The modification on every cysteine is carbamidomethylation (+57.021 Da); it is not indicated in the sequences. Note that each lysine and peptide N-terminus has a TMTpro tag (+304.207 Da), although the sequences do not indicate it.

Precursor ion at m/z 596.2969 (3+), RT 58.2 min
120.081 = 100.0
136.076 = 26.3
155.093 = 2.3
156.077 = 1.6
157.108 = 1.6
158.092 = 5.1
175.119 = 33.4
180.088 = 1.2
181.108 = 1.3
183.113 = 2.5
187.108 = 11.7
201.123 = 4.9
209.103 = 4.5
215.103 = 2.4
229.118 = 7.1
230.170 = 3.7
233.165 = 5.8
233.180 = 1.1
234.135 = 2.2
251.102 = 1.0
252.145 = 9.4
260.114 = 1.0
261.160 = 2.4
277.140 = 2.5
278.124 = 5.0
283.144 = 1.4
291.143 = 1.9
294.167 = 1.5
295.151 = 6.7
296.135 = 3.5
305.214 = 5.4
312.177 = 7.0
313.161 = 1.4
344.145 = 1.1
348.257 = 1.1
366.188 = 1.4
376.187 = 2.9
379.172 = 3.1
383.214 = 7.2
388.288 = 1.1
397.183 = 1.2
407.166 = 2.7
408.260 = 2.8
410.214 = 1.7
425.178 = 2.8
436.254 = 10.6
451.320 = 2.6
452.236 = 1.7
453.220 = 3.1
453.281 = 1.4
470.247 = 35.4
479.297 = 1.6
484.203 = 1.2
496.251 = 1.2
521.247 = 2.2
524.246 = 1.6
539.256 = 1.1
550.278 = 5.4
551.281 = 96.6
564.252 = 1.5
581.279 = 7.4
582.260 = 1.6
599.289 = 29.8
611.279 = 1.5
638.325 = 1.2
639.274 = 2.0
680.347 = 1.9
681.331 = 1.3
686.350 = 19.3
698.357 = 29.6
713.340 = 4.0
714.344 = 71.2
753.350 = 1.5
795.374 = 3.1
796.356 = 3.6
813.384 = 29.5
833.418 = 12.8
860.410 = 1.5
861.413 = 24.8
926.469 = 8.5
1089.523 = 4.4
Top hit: MDYFLDVESAHR
Confidence in the match: confident
Precursor error: +0.5 ppm
Explained intensity: 90%
Cleavages seen: 11 of 11
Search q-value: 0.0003
Species: Rattus norvegicus
Neutral mass: 1785.869 Da
Residues whose order the peaks leave open: none
Matched peaks:
120.081 Imm-F
136.076 Imm-Y
157.108 y1-18
158.092 y1-17
175.119 y1
181.108 int. AH-28
187.108 int. DV-28
201.123 int. LD-28
209.103 int. AH
215.103 int. DV
229.118 int. LD
233.165 int. FL-28
261.160 int. FL
278.124 int. SAH-18
291.143 y5-18^2
294.167 y2-18
295.151 y2-17
296.135 int. SAH
305.214 whole tag
312.177 y2
344.145 int. DVE
366.188 y3-17
376.187 int. FLD
383.214 y3
408.260 a1
425.178 int. ESAH
436.254 b1
452.236 y4-18
453.220 y4-17
470.247 y4
551.281 b2
581.279 y5-18
582.260 y5-17
599.289 y5
680.347 y6-18
681.331 y6-17
686.350 a3
698.357 y6
714.344 b3
795.374 y7-18
796.356 y7-17
813.384 y7
833.418 a4
861.413 b4
926.469 y8
1089.523 b6

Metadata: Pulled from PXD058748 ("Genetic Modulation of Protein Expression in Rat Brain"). Source species: Rattus norvegicus. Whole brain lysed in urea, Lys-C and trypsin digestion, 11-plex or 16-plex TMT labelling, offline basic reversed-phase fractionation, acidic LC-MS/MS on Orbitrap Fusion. Proteolysis was carried out with trypsin. How were the spectra acquired? On Orbitrap Fusion, using HCD.